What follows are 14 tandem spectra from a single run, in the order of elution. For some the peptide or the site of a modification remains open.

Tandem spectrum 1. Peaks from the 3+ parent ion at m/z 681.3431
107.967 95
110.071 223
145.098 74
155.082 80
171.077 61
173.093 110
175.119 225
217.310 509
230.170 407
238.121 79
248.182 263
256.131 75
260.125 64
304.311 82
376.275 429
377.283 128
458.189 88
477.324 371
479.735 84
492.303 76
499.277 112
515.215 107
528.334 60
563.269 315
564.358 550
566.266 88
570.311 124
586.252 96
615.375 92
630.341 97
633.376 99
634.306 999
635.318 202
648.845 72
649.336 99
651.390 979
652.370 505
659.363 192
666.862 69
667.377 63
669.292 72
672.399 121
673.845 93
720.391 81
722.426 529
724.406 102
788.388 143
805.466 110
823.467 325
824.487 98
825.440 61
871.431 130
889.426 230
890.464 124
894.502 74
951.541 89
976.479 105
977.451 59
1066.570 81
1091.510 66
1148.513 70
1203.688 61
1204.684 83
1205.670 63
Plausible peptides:
* [+229.1629]-M[+15.9949]ADAPGTSN[+0.9840]GATASSTK[+229.1629] (0.90)
Theoretical neutral mass: 2041.0039 Da
Backbone bonds with an ion: 13 of 16
Protein's organism: Rattus norvegicus
Fragment annotation: 145.098 is int. AT-CO; 155.082 is int. PG; 173.093 is int. AT; 230.170 is intact tag; 238.121 is int. PGT-H2O; 256.131 is int. PGT; 260.125 is int. TAS; 376.275 is y1+; 458.189 is int. PGTSN[+0.9840]; 477.324 is y2+; 563.269 is b3+; 564.358 is y3+; 570.311 is b4-CH4SO+; 633.376 is y4-H2O+; 634.306 is b4+; 651.390 is y4+; 722.426 is y5+; 788.388 is b6+; 805.466 is y6-H2O+; 823.467 is y6+; 871.431 is b7-H2O+; 889.426 is b7+; 894.502 is y7+; 951.541 is y8+; 976.479 is b8+; 1066.570 is y9+; 1148.513 is b10+

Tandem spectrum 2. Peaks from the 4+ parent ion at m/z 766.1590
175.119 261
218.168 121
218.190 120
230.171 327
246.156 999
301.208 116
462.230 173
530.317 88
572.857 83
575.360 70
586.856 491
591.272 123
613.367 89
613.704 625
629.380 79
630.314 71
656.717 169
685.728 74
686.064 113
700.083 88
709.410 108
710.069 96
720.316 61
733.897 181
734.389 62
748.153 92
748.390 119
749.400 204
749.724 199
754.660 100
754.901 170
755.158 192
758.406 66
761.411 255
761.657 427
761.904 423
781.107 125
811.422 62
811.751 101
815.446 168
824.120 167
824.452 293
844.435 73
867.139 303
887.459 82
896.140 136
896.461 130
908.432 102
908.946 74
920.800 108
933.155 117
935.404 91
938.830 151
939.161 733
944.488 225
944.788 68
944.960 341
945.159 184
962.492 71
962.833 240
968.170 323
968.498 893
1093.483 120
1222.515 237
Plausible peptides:
* [+229.1629]-ATQVGEK[+229.1629]PPK[+229.1629]DESASQEESEAR with an M+1 precursor (0.99)
Theoretical neutral mass: 3059.5980 Da
Backbone bonds with an ion: 16 of 21
Protein's organism: Rattus norvegicus
Fragment annotation: 175.119 is y1+; 230.171 is intact tag; 246.156 is y2+; 301.208 is b1+; 462.230 is y4+; 530.317 is b3+; 575.360 is b10+++; 586.856 is b7++; 591.272 is y5+; 613.704 is b11+++; 629.380 is b4+; 630.314 is y15+++; 656.717 is b12+++; 685.728 is b13+++; 686.064 is b13+++ 13C; 709.410 is b14+++; 720.316 is y6+; 749.400 is y16+++; 761.411 is p-H2O++++; 761.657 is p-NH3++++; 761.904 is p-NH3++++ 13C; 781.107 is b16+++; 811.422 is y18+++; 811.751 is y18+++ 13C; 815.446 is b6+; 824.120 is b17+++; 824.452 is b17+++ 13C; 844.435 is y19+++; 867.139 is b18+++; 896.140 is b19+++; 920.800 is y21+++; 935.404 is y8+; 939.161 is b20+++; 944.960 is y15++; 962.833 is b21+++; 1093.483 is y10+; 1222.515 is y11+

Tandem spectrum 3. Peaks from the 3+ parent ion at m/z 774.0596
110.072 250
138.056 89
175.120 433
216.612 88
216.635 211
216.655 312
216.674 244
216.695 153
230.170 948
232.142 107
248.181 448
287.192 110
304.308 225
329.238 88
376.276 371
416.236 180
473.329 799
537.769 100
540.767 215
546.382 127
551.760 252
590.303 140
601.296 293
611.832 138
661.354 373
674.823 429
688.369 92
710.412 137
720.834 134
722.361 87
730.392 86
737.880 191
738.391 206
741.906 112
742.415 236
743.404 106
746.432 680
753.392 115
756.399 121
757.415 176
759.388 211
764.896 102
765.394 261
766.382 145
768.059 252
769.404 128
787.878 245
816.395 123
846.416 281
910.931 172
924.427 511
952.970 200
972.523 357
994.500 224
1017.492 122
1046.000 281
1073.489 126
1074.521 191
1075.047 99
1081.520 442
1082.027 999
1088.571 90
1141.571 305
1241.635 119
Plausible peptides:
* [+229.1629]-GEGGTTNPHVFPEGSEPK[+229.1629] and a sodium ion in place of a proton (+21.982 Da), position not fixed by the fragments (0.90)
Fragment annotation: 110.072 is imm. H; 230.170 is intact tag; 287.192 is b1+; 376.276 is y1+; 416.236 is b2+; 473.329 is y2+; 540.767 is b9++; 590.303 is b10++; 737.880 is y11++; 746.432 is y5+; 768.059 is p-H2O+++; 787.878 is b13++; 846.416 is b7+; 924.427 is b16++; 952.970 is y16++; 994.500 is y7+; 1017.492 is y17++; 1141.571 is y8+

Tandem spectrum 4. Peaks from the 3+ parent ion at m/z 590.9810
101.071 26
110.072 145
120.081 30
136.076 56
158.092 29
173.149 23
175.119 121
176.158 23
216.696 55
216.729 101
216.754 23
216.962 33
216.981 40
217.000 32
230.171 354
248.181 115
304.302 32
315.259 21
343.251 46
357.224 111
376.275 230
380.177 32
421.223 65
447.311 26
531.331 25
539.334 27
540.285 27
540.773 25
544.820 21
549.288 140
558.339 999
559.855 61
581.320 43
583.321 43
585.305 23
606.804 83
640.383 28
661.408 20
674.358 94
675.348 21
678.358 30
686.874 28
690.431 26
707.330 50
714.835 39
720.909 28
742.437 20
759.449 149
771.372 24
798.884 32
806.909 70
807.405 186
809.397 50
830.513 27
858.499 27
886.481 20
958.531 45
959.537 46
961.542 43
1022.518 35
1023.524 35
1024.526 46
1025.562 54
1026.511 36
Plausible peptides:
* [+229.1629]-ITDDQQESLNK[+229.1629], carrying a sodium ion in place of a proton (+21.982 Da) at an undetermined site (0.90)
Fragment annotation: 101.071 is imm. Q; 230.171 is intact tag; 315.259 is a1+; 343.251 is b1+; 376.275 is y1+; 531.331 is a3+; 540.285 is y7-H2O++; 540.773 is y7-NH3++; 549.288 is y7++; 585.305 is p-NH3+++; 606.804 is y8++; 674.358 is b4+; 690.431 is y4+; 714.835 is y10++

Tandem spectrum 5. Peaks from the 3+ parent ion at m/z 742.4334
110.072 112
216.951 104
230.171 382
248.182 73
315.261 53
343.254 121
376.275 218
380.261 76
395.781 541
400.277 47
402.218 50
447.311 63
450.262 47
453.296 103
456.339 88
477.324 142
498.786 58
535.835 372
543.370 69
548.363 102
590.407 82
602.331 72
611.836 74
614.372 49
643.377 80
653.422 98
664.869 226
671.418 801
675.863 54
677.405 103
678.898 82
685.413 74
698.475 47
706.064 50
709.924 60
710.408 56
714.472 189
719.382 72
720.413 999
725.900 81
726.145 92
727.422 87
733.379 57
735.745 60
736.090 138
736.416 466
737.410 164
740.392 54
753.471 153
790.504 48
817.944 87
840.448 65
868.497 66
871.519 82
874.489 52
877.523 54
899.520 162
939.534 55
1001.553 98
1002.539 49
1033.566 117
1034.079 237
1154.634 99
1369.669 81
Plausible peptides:
* [+229.1629]-ATK[+229.1629]PVDTNADYLTK[+229.1629] with an M+1 precursor (0.99)
Theoretical neutral mass: 2223.2719 Da
Backbone bonds with an ion: 8 of 13
Protein's organism: Rattus norvegicus
Fragment annotation: 230.171 is intact tag; 376.275 is y1+; 380.261 is b3++; 477.324 is y2+; 535.835 is b6++; 590.407 is y3+; 643.377 is b8++; 675.863 is y10-H2O++; 678.898 is b9++; 736.090 is p-H2O+++; 736.416 is b10++; 753.471 is y4+; 817.944 is b11++; 868.497 is y5+; 874.489 is b12++; 939.534 is y6+; 1154.634 is y8+

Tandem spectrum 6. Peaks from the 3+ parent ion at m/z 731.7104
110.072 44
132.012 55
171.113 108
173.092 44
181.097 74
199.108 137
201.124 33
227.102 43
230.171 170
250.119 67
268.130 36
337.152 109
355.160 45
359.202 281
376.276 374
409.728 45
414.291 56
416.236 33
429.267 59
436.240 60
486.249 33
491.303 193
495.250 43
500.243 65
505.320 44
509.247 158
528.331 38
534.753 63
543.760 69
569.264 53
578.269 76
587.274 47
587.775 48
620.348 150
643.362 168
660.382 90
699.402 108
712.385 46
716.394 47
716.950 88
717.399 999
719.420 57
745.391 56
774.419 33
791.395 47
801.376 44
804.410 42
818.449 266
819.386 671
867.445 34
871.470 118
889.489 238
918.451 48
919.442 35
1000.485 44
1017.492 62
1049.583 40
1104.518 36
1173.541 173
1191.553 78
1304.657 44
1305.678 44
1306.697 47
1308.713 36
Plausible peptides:
* [+229.1629]-AINDC[+57.0215]P[+15.9949]TSSLATPEDK[+229.1629] (0.65)
* something unlisted (0.35)
Fragment annotation: 171.113 is int. TP-CO; 173.092 is int. AT; 181.097 is int. TP-H2O; 199.108 is int. TP; 201.124 is int. SL; 227.102 is int. PE; 230.171 is intact tag; 359.202 is y4++; 376.276 is y1+; 409.728 is y5++; 414.291 is b2+; 436.240 is y6-H2O++; 491.303 is y2+; 528.331 is b3+; 620.348 is y3+; 643.362 is b4+; 717.399 is y4+; 818.449 is y5+; 871.470 is y6-H2O+; 889.489 is y6+; 1017.492 is b7+; 1104.518 is b8+; 1173.541 is b9-H2O+; 1191.553 is b9+

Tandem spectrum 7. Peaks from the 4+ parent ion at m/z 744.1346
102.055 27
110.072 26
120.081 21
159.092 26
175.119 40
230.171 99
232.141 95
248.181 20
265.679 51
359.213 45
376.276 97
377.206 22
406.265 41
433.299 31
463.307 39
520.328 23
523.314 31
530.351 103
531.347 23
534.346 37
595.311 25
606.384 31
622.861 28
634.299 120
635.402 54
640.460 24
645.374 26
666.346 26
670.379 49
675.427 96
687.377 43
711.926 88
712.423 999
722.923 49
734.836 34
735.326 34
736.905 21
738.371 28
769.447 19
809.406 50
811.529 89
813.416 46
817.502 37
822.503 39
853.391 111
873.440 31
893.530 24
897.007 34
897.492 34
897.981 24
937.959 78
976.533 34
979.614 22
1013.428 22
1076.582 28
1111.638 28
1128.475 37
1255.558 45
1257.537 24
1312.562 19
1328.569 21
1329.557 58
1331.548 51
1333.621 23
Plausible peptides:
* [+229.1629]-K[+229.1629]QQNESAEDEQELSEVFM[+15.9949]K[+229.1629] with an M+1 precursor (0.90)
Theoretical neutral mass: 2971.5053 Da
Backbone bonds with an ion: 9 of 18
Protein's organism: Rattus norvegicus
Fragment annotation: 102.055 is imm. E; 120.081 is imm. F; 230.171 is intact tag; 376.276 is y1+; 523.314 is y2+; 606.384 is y3-CH4SO+; 622.861 is b7++; 670.379 is y3+; 687.377 is b8++; 769.447 is y4+; 809.406 is b10++; 873.440 is b11++; 937.959 is b12++

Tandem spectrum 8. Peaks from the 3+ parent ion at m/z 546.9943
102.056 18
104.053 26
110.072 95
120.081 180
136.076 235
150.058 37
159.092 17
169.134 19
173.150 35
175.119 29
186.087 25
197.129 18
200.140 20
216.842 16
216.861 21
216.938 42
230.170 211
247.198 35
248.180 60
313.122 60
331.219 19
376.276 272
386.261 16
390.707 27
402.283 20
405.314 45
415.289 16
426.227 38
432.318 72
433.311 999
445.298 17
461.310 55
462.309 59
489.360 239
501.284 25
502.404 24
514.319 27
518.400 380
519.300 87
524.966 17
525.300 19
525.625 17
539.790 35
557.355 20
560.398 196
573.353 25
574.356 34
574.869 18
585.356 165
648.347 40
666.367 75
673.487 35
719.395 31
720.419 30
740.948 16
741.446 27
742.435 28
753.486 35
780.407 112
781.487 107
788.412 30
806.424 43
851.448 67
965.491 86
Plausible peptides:
* [+229.1629]-TTSFNANLALK[+229.1629] with an M+1 precursor (0.99)
Theoretical neutral mass: 1636.9554 Da
Backbone bonds with an ion: 9 of 10
Protein's organism: Rattus norvegicus
Fragment annotation: 120.081 is imm. F; 230.170 is intact tag; 331.219 is b1+; 376.276 is y1+; 489.360 is y2+; 501.284 is b3-H2O+; 519.300 is b3+; 560.398 is y3+; 666.367 is b4+; 673.487 is y4+; 780.407 is b5+; 851.448 is b6+; 965.491 is b7+

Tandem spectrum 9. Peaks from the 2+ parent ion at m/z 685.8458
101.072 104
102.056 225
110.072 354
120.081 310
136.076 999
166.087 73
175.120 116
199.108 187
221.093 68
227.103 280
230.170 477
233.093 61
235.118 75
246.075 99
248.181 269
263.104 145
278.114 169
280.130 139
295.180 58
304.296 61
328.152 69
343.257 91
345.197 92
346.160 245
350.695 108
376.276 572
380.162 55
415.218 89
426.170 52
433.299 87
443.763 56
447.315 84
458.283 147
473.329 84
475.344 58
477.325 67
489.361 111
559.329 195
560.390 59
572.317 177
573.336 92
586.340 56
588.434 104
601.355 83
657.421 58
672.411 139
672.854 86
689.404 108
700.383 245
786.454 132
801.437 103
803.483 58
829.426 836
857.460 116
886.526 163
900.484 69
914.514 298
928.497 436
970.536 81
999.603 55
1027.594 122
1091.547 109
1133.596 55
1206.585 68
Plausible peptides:
* [+229.1629]-DINQEVYNF (0.99)
Theoretical neutral mass: 1369.6717 Da
Backbone bonds with an ion: 8 of 8
Protein's organism: Rattus norvegicus
Fragment annotation: 101.072 is imm. Q; 102.056 is imm. E; 120.081 is imm. F; 136.076 is imm. Y; 166.087 is y1+; 230.170 is intact tag; 263.104 is y2-NH3+; 280.130 is y2+; 345.197 is b1+; 426.170 is y3-NH3+; 458.283 is b2+; 572.317 is b3+; 700.383 is b4+; 829.426 is b5+; 928.497 is b6+; 1091.547 is b7+

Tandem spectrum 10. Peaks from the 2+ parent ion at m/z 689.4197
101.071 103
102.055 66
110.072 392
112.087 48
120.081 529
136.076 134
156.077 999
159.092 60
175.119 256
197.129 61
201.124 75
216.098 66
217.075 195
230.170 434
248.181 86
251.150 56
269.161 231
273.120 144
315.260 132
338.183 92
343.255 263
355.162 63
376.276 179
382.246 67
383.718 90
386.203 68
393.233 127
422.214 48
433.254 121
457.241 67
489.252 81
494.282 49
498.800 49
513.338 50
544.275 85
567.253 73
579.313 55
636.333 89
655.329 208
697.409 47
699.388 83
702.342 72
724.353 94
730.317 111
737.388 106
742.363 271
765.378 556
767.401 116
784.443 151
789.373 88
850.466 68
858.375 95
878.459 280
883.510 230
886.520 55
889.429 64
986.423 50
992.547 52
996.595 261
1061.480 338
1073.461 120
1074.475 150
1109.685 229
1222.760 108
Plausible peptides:
* [+229.1629]-IPEQSVLLLH (0.99)
Theoretical neutral mass: 1376.8230 Da
Backbone bonds with an ion: 7 of 9
Fragment annotation: 101.071 is imm. Q; 102.055 is imm. E; 110.072 is imm. H; 156.077 is y1+; 230.170 is intact tag; 251.150 is y2-H2O+; 269.161 is y2+; 315.260 is a1+; 343.255 is b1+; 355.162 is int. PEQ; 382.246 is y3+; 697.409 is b4+; 784.443 is b5+; 883.510 is b6+; 996.595 is b7+; 1109.685 is b8+; 1222.760 is b9+

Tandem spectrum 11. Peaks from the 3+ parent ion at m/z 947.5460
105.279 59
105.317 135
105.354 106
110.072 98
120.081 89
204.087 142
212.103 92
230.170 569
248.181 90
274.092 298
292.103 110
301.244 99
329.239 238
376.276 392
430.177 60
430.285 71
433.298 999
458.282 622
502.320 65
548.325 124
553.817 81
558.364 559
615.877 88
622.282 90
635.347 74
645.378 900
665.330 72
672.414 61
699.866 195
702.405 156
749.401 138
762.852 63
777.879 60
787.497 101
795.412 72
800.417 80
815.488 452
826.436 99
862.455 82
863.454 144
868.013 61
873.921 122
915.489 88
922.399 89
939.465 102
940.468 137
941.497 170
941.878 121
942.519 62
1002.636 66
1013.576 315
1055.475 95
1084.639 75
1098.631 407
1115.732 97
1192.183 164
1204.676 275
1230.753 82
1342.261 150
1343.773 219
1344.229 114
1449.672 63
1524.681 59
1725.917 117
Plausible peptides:
* [+229.1629]-VEPFLPGHYEVLDLK[+229.1629]PN[+0.9840]GK[+229.1629] (0.99)
Theoretical neutral mass: 2839.6093 Da
Backbone bonds with an ion: 15 of 18
Protein's organism: Rattus norvegicus
Fragment annotation: 110.072 is imm. H; 120.081 is imm. F; 230.170 is intact tag; 301.244 is a1+; 329.239 is b1+; 376.276 is y1+; 430.285 is a2+; 433.298 is y2+; 458.282 is b2+; 548.325 is y3+; 553.817 is b8++; 558.364 is y6++; 615.877 is y7++; 635.347 is b9++; 645.378 is y4+; 672.414 is y8++; 699.866 is b10++; 702.405 is b4+; 749.401 is b11++; 787.497 is a5+; 815.488 is b5+; 863.454 is b13++; 868.013 is y11++; 941.878 is p-NH3+++; 1002.636 is y5+; 1013.576 is y14++; 1098.631 is b15++; 1115.732 is y6+; 1192.183 is y17++; 1204.676 is b17++; 1230.753 is y7+; 1725.917 is b13+

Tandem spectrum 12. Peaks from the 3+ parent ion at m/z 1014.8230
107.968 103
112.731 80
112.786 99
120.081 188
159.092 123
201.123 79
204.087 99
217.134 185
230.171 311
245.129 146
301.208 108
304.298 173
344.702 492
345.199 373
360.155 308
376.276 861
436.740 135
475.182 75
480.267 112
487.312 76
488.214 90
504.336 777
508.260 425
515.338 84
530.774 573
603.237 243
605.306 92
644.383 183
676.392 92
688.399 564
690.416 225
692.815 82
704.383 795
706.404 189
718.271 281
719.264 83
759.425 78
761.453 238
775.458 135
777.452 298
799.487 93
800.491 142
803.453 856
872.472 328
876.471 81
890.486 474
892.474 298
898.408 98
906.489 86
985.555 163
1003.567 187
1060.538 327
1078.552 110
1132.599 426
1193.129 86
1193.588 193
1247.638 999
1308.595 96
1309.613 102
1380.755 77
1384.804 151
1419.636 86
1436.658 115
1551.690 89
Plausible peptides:
* [+229.1629]-DYPVVSIEDPFDQDDWDAW[+15.9949]QK[+229.1629] (0.45)
* [+229.1629]-DYPVVSIEDPFDQDDW[+15.9949]DAWQK[+229.1629] (0.20)
* something unlisted (0.35)
Localization is not certain.
Fragment annotation (first sequence): 120.081 is imm. F; 159.092 is imm. W; 201.123 is int. SI; 217.134 is int. PF-CO; 230.171 is intact tag; 245.129 is int. PF; 345.199 is b1+; 360.155 is int. DPF; 376.276 is y1+; 475.182 is int. DPFD; 480.267 is a2+; 487.312 is y2-NH3+; 488.214 is int. PFDQ; 504.336 is y2+; 508.260 is b2+; 530.774 is y6-H2O++; 603.237 is int. PFDQD; 605.306 is b3+; 676.392 is a4+; 688.399 is y3-H2O+; 704.383 is b4+; 706.404 is y3+; 718.271 is int. PFDQDD; 775.458 is a5+; 777.452 is y4+; 803.453 is b5+; 872.472 is b6-H2O+; 890.486 is b6+; 892.474 is y5+; 898.408 is y12++; 985.555 is b7-H2O+; 1003.567 is b7+; 1060.538 is y6-H2O+; 1078.552 is y6+; 1132.599 is b8+; 1193.588 is y7+; 1247.638 is b9+; 1308.595 is y8+; 1419.636 is y9-NH3+; 1436.658 is y9+; 1551.690 is y10+

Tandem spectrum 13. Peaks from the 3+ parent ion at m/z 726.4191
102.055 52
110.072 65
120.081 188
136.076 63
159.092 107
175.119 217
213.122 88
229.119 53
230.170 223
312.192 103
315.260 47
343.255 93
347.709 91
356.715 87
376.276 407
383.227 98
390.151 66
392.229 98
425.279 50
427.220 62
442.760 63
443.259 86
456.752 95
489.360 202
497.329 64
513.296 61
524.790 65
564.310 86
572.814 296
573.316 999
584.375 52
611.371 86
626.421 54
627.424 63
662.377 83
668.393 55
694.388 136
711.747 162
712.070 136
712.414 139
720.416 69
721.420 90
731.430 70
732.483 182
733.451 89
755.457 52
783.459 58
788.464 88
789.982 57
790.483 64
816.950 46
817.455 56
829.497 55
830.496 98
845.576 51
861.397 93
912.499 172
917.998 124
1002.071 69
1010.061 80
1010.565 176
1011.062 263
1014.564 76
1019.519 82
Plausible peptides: not identified

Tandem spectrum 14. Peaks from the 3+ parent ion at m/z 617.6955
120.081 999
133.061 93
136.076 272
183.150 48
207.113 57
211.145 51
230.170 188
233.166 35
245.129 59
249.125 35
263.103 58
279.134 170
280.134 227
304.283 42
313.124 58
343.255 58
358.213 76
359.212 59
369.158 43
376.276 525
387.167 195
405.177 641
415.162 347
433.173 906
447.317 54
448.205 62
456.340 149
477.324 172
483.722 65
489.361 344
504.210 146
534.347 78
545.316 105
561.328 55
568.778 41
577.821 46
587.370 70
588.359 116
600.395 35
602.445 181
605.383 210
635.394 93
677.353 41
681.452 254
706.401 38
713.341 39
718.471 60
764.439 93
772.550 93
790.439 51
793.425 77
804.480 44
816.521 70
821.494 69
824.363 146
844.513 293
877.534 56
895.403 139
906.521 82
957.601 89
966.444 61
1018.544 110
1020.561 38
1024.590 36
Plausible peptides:
* [+229.1629]-ESVC[+47.9847]QAALGLILK[+229.1629] (0.90)
Theoretical neutral mass: 1850.0589 Da
Backbone bonds with an ion: 9 of 12
Protein's organism: Rattus norvegicus
Fragment annotation: 230.170 is intact tag; 359.212 is b1+; 376.276 is y1+; 489.361 is y2+; 545.316 is b3+; 602.445 is y3+; 772.550 is y5+; 824.363 is b5+; 895.403 is b6+; 966.444 is b7+

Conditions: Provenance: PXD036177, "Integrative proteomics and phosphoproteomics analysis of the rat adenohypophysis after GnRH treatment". Sample: Rattus norvegicus. Sample conditions: material: adenohypophysis; multiplexed conditions: negative control and GnRH (gonadorelin) treated. The enzyme used for digestion was trypsin. Spectra were acquired by HCD fragmentation; the instrument was Q Exactive HF.